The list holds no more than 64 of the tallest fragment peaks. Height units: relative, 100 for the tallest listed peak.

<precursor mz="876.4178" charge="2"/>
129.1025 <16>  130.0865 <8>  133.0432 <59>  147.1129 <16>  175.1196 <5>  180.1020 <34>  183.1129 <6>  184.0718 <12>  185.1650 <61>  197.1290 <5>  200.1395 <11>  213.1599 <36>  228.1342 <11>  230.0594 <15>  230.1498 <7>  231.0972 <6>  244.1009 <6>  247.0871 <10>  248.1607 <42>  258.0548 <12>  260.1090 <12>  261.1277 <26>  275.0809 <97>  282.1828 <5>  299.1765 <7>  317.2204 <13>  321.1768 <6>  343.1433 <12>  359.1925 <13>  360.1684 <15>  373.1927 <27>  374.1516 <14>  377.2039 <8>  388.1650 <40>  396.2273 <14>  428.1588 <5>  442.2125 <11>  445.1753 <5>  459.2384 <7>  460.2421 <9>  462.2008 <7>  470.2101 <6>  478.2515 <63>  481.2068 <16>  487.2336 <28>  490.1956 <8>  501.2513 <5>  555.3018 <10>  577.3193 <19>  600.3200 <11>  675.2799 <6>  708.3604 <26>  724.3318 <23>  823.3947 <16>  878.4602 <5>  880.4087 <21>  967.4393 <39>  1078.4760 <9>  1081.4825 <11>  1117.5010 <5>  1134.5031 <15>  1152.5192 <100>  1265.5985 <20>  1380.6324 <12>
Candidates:
1. IVC[Carbamidomethyl]NIGQSGDMVTETK (near certain)
Modifications: carbamidomethylation on C3; Formula: C71H122N20O27S2; Theoretical neutral mass: 1750.8230 Da; Mass error: -1.1 ppm; Backbone bonds with an ion: 13 of 15; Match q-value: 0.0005; Neutral mass: 1750.821 Da; Residues the ladder does not order: I1-V2, G6-Q7
Explained peaks: 129.1025 y1-H2O, 130.0865 y1-NH3, 133.0432 immonium C(cam), 147.1129 y1, 185.1650 a2, 200.1395 int(NI-CO), 213.1599 b2, 228.1342 int(NI), 230.1498 y2-H2O, 231.0972 int(TE), 247.0871 int(C[Carbamidomethyl]N-CO), 248.1607 y2, 260.1090 int(VC[Carbamidomethyl]), 275.0809 int(C[Carbamidomethyl]N), 359.1925 y3-H2O, 373.1927 b3, 374.1516 int(VC[Carbamidomethyl]N), 377.2039 y3, 388.1650 int(C[Carbamidomethyl]NI), 459.2384 a4, 460.2421 y4-H2O, 470.2101 b4-NH3, 478.2515 y4, 487.2336 b4, 577.3193 y5, 600.3200 b5, 708.3604 y6, 823.3947 y7, 880.4087 y8, 967.4393 y9, 1078.4760 y10-NH3, 1134.5031 y11-H2O, 1152.5192 y11, 1265.5985 y12

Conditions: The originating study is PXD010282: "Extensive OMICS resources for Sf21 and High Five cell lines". The study covers Spodoptera frugiperda and Trichoplusia ni. Experimental condition: strain: Sf21; material: cells; extract: tryptic peptides, high pH reversed-phase prefractionated; method: MaxQuant Andromeda peak list, HCD FTMS. The digestion used trypsin. Peaks come from MaxQuant's processed lists, in which most multiply charged fragments are given as 1+.